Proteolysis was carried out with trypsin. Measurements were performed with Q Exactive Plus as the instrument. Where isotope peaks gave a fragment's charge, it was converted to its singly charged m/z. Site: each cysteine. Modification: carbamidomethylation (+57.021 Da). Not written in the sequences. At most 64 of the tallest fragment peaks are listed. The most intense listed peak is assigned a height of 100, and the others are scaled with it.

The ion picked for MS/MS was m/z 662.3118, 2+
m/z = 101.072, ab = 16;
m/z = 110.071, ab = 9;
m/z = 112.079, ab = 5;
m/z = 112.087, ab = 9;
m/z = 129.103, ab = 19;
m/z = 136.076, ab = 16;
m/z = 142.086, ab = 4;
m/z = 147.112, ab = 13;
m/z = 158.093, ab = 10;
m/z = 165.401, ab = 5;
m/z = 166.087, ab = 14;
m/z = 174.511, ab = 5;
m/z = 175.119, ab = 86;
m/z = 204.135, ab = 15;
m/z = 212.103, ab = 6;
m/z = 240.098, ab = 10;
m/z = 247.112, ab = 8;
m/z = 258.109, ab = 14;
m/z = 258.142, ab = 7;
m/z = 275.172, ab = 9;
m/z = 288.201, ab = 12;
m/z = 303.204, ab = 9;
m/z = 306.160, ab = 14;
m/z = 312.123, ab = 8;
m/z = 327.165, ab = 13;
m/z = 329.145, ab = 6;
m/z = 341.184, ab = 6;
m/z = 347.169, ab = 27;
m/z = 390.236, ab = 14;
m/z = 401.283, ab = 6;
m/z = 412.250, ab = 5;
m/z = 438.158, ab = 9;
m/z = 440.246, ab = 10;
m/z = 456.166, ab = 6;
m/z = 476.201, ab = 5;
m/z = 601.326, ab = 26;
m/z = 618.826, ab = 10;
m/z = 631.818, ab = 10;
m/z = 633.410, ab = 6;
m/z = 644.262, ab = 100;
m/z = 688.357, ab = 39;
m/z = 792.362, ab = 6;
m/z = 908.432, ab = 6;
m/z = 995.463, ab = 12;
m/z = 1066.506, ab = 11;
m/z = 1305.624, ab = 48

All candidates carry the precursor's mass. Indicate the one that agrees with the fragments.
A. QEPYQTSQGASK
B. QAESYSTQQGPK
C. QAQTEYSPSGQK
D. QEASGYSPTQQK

The answer is QEASGYSPTQQK, option D. Matched b and y ions stand at 3 for A, 4 for B, 2 for C and 9 for D.

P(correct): 0.99
Fragment ions:
ion	m/z
a1	101.072
y1-H2O	129.103
imm(Y)	136.076
y1	147.112
b2-H2O	240.098
b2	258.109
y2-NH3	258.142
y2	275.172
b3-NH3	312.123
PTQ internal	327.165
b3	329.145
b5-NH3	456.166
y5	601.326
y6	688.357
y8	908.432
y9	995.463
y10	1066.506